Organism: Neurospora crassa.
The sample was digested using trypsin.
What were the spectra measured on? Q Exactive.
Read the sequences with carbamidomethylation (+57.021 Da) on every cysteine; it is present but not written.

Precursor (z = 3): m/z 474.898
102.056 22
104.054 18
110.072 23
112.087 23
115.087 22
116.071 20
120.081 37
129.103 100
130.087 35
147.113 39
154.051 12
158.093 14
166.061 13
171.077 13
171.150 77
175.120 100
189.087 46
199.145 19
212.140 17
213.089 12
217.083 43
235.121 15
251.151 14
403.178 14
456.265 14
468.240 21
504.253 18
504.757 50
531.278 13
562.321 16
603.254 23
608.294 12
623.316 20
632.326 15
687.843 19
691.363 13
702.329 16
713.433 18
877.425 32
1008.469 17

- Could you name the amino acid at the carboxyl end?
  K (lysine).

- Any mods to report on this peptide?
  No, nothing to report.

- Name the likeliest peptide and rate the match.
  VVSEMGEEGKTEK
Probability correct: 99%

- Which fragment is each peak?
  129.103 [y1-H2O+], 171.150 [a2+], 147.113 [y1+], 130.087 [y1-NH3+], 877.425 [y8+], 102.056 [immonium E], 199.145 [b2+], 104.054 [immonium M], 1008.469 [y9+], 562.321 [y5+], 691.363 [y6+]

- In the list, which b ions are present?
  b2.

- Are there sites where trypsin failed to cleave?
  The peptide has 1, after K10.